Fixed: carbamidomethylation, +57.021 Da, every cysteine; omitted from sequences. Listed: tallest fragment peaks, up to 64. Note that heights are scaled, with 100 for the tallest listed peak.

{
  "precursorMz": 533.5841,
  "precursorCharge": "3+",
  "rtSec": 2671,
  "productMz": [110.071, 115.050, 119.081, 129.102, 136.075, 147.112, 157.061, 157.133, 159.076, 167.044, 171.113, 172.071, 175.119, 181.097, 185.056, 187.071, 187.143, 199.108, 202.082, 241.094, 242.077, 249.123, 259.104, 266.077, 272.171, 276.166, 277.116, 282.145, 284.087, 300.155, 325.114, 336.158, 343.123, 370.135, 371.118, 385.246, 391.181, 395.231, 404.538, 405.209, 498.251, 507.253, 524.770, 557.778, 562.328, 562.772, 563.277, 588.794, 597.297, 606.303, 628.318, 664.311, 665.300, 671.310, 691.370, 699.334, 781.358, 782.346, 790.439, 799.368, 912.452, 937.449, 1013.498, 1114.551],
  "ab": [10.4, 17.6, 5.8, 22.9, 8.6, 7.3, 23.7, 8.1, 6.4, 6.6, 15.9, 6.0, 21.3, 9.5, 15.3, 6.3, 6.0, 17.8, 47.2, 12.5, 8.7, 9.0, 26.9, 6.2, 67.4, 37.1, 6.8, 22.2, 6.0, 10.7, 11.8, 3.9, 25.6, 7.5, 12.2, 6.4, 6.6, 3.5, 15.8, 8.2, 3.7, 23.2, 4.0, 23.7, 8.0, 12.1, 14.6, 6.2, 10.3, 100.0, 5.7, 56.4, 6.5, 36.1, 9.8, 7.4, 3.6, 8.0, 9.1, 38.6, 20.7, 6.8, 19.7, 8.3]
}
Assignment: SNGEPTTIQHEETR
Est. probability: 0.99
Alternatives: none close
Modifications: none
Precursor error: -1.7 ppm
Intensity explained: 60%
Cleavages seen: 11 of 13
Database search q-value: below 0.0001
From protein: calcium/calmodulin-dependent protein kinase (TRIADDRAFT_50756, B3S632)
Protein positions: 431-444
Assignments: y1+ at 175.119; y2+ at 276.166; y3+ at 405.209; y5+ at 671.310; y5++ at 336.158; y6+ at 799.368; y7+ at 912.452; y8+ at 1013.498; y8++ at 507.253; y9+ at 1114.551; y9++ at 557.778; y10++ at 606.303; y12++ at 699.334; b2+ at 202.082; b3+ at 259.104; y6-H2O+ at 781.358; y6-NH3+ at 782.346; y6-H2O++ at 391.181; y8-H2O++ at 498.251; y10-H2O++ at 597.297; b2-NH3+ at 185.056; b3-H2O+ at 241.094; b3-NH3+ at 242.077; b4-H2O+ at 370.135; b4-NH3+ at 371.118; int(GE-CO) at 159.076; int(PT-CO) at 171.113; int(NG) at 172.071; int(PT-H2O) at 181.097; int(GE) at 187.071; int(PT) at 199.108; int(PTT-H2O) at 282.145; int(PTT) at 300.155; immonium H at 110.071

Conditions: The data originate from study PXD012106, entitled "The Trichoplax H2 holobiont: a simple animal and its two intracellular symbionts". The sample was obtained from Trichoplax sp. H2. The digestion used trypsin. Instrument and fragmentation method: Q Exactive, HCD.